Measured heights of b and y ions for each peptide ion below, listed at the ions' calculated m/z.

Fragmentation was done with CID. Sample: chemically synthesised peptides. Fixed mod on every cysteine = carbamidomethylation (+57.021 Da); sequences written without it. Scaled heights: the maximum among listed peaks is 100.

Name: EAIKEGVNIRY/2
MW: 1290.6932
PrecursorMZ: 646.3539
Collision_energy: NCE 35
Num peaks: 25
182.081 1 y1
201.087 7 b2
286.158 1 b5++
314.171 5 b3
338.182 10 y2
364.203 1 b7++
421.224 1 b8++
442.266 7 b4
451.266 5 y3
489.772 61 y8++
546.314 46 y9++
555.817 46 b10++
565.309 46 y4
571.309 16 b5
581.833 22 y10++
628.330 46 b6
664.378 6 y5
721.399 84 y6
727.398 3 b7
841.441 3 b8
850.442 100 y7
954.525 3 b9
978.537 30 y8
1091.621 2 y9
1110.627 2 b10

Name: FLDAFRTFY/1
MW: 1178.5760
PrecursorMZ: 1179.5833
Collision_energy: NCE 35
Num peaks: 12
376.187 1 b3
430.197 1 y3
447.224 1 b4
586.298 2 y4
594.292 1 b5
733.367 4 y5
750.393 10 b6
804.404 100 y6
851.441 3 b7
919.431 6 y7
998.509 10 b8
1032.515 1 y8

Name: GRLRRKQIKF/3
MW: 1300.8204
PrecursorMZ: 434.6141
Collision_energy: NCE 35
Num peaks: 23
166.086 22 y1
214.130 2 b2
242.161 4 b4++
268.166 1 y4++
294.181 7 y2
320.212 10 b5++
332.213 1 y5++
384.259 17 b6++
407.265 5 y3
410.264 2 y6++
448.288 5 b7++
483.315 8 b4
488.314 7 y7++
504.831 20 b8++
535.324 3 y4
544.856 12 y8++
568.878 100 b9++
639.416 1 b5
663.419 3 y5
767.511 1 b6
819.520 2 y6
895.570 1 b7
975.621 1 y7

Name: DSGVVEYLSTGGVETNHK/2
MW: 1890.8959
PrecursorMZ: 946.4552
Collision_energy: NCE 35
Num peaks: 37
284.172 1 y2
359.156 8 b4
398.215 3 y3
458.225 6 b5
499.262 10 y4
515.252 2 y10++
571.794 2 y11++
587.267 10 b6
628.305 16 y5
653.325 4 y12++
717.847 5 y13++
727.373 7 y6
750.330 17 b7
767.381 24 y14++
784.395 21 y7
816.915 4 y15++
841.416 53 y8
845.426 23 y16++
863.415 31 b8
873.402 10 b17++
888.942 46 y17++
950.447 1 b9
1029.496 100 y10
1051.494 3 b10
1108.516 2 b11
1142.580 45 y11
1165.537 3 b12
1264.606 6 b13
1305.643 48 y12
1393.648 5 b14
1434.686 29 y13
1494.696 1 b15
1533.754 13 y14
1608.739 1 b16
1632.823 1 y15
1689.844 1 y16
1745.798 3 b17

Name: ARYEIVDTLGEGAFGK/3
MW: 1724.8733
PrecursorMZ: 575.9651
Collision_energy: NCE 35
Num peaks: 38
204.134 5 y2
228.146 1 b2
240.134 1 y5++
260.629 1 b4++
317.171 1 b5++
333.166 3 y7++
351.203 9 y3
366.706 7 b6++
389.708 2 y8++
391.209 1 b3
422.240 5 y4
424.219 6 b7++
440.232 6 y9++
474.743 23 b8++
479.261 14 y5
520.251 4 b4
531.285 77 b9++
547.280 8 y11++
559.796 23 b10++
603.822 2 y12++
608.304 12 y6
624.317 16 b11++
633.336 8 b5
652.828 7 b12++
665.325 100 y7
668.343 2 y13++
688.346 12 b13++
732.404 11 b6
749.875 1 y14++
761.880 21 b14++
778.409 7 y8
790.391 7 b15++
847.431 4 b7
879.457 2 y9
948.479 11 b8
994.484 4 y10
1061.563 1 b9
1206.636 1 y12